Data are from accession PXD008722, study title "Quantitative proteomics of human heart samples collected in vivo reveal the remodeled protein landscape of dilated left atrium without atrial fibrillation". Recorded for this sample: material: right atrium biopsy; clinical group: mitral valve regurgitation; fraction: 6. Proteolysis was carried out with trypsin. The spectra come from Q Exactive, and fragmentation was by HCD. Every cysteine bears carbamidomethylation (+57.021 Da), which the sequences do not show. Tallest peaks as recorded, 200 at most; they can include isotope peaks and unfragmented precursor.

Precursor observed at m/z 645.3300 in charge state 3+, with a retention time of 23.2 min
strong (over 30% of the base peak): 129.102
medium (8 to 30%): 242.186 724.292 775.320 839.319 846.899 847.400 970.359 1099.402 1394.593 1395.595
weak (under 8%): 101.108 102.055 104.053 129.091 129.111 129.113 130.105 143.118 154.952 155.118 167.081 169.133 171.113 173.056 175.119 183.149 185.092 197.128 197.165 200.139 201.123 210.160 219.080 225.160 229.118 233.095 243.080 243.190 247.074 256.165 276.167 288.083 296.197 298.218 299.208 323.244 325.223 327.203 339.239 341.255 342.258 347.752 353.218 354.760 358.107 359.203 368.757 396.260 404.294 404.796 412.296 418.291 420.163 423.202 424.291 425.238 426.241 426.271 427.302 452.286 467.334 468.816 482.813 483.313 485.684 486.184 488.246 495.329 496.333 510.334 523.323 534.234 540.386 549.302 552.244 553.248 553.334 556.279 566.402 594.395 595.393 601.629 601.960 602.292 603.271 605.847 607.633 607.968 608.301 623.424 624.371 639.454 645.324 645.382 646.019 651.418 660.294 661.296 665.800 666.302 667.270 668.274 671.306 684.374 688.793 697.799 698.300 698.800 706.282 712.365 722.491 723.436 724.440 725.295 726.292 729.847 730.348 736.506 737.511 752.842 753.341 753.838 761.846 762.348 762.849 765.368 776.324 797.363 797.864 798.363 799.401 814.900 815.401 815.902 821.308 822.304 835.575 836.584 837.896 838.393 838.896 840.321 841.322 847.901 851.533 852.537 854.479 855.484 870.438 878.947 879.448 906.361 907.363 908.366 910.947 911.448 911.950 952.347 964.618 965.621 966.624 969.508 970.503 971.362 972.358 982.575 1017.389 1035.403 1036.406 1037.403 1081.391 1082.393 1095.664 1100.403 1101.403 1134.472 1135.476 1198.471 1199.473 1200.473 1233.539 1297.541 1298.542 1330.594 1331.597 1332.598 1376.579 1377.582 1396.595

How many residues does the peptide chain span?
Peptide length = 17 residues.

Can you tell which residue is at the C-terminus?
Arginine (R).

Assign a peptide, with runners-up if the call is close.
IKVAKPVVEMDGDEM[+15.9949]TR - 99%

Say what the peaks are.
839.319  y7
724.292  y6
1394.593  y12
970.359  y8
242.186  b2
1099.402  y9
775.320  y7-CH4SO
846.899  y15 2+
1395.595  y12 M+1
847.400  y15 2+ M+1
697.799  y12 2+
660.294  y6-CH4SO
1330.594  y12-CH4SO
840.321  y7 M+1
906.361  y8-CH4SO
200.139  internal AK
552.244  y4
1198.471  y10
197.128  internal PV
169.133  internal PV-CO
761.846  y13 2+
971.362  y8 M+1
698.300  y12 2+ M+1
1035.403  y9-CH4SO
725.295  y6 M+1
964.618  b9
1100.403  y9 M+1
341.255  b3
847.901  y15 2+ M+2
1331.597  y12-CH4SO M+1
762.348  y13 2+ M+1
1396.595  y12 M+2
296.197  internal PVV
104.053  imm. M
299.208  internal KVA
667.270  y5
488.246  y4-CH4SO
797.363  y14 2+
776.324  y7-CH4SO M+1
1199.473  y10 M+1
425.238  internal PVVE
835.575  b8
1134.472  y10-CH4SO
797.864  y14 2+ M+1
911.448  y16 2+ M+1
910.947  y16 2+
736.506  b7
423.202  y3
907.363  y8-CH4SO M+1
424.291  internal KPVV
815.401  y15-CH4SO 2+ M+1
814.900  y15-CH4SO 2+
229.118  internal VE
540.386  b5
175.119  y1
607.968  y16 3+ M+1
1081.391  y9-H2O
1036.406  y9-CH4SO M+1
965.621  b9 M+1
661.296  y6-CH4SO M+1
276.167  y2
427.302  internal KVAK
762.849  y13 2+ M+2
698.800  y12 2+ M+2
841.322  y7 M+2
1332.598  y12-CH4SO M+2
972.358  y8 M+2
607.633  y16 3+
1101.403  y9 M+2
671.306  internal PVVEMD
482.813  b9 2+
325.223  internal KPV
665.800  y12-CH4SO 2+
729.847  y13-CH4SO 2+
911.950  y16 2+ M+2
412.296  b4
1297.541  y11
485.684  y8 2+
102.055  imm. E
201.123  internal VE-CO
1376.579  y12-H2O
553.248  y4 M+1
225.160  b2-NH3
836.584  b8 M+1
323.244  b3-H2O
1135.476  y10-CH4SO M+1
396.260  internal VAKP
603.271  y5-CH4SO
821.308  y7-H2O
798.363  y14 2+ M+2
1200.473  y10 M+2
838.393  y15-NH3 2+
608.301  y16 3+ M+2
243.190  b2 M+1
737.511  b7 M+1
753.341  y13-NH3 2+
247.074  internal MD
688.793  y12-H2O 2+
726.292  y6 M+2
556.279  internal PVVEM
1082.393  y9-H2O M+1
878.947  y16-CH4SO 2+
666.302  y12-CH4SO 2+ M+1
837.896  y15-H2O 2+
534.234  y4-H2O
171.113  internal VA
730.348  y13-CH4SO 2+ M+1
1377.582  y12-H2O M+1
752.842  y13-H2O 2+
129.113  imm. R
359.203  y3-CH4SO
815.902  y15-CH4SO 2+ M+2
952.347  y8-H2O
668.274  y5 M+1
418.291  b8 2+
1298.542  y11 M+1
143.118  internal VA-CO
342.258  b3 M+1
908.366  y8-CH4SO M+2
420.163  y7 2+
173.056  internal DG
368.757  b7 2+
483.313  b9 2+ M+1
838.896  y15-NH3 2+ M+1
879.448  y16-CH4SO 2+ M+1
219.080  internal MD-CO
1037.403  y9-CH4SO M+2
645.324  precursor 3+
288.083  internal DGD
101.108  imm. K
765.368  y14-CH4SO 2+
486.184  y8 2+ M+1
1233.539  y11-CH4SO
822.304  y7-H2O M+1
706.282  y6-H2O
426.241  internal PVVE M+1
1095.664  b10
605.847  b11 2+
753.838  y13-NH3 2+ M+1
966.624  b9 M+2